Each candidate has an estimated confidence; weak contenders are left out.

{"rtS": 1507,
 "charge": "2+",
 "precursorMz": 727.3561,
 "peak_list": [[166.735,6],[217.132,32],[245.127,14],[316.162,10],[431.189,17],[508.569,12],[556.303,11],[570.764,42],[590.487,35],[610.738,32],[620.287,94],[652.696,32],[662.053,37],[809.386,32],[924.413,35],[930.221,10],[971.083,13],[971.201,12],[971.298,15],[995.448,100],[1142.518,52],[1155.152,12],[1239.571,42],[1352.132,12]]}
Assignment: LTPFADSNQFASR
Assignment confidence: fairly high, 90%
Molecular formula: C64H96N18O21
Mass error: -1.4 ppm
Intensity explained: 60%
Protein match: Uncharacterized protein (SS50377_13454, V6LSG4)
Observed mass: 1452.698 Da
Order not shown by the fragments: L1-T2, S7-R13
Peak identities:
809.386 → y7
924.413 → y8
995.448 → y9
1142.518 → y10
1239.571 → y11
620.287 → y11++
316.162 → y3-NH3
217.132 → PF-CO internal
245.127 → PF internal
431.189 → PFAD internal

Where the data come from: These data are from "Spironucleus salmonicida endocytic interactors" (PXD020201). The sample was prepared from Spironucleus salmonicida. Recorded for this sample: extract: native anti-HA co-immunoprecipitation eluate. Digested with trypsin. Data acquired on Orbitrap Fusion Lumos.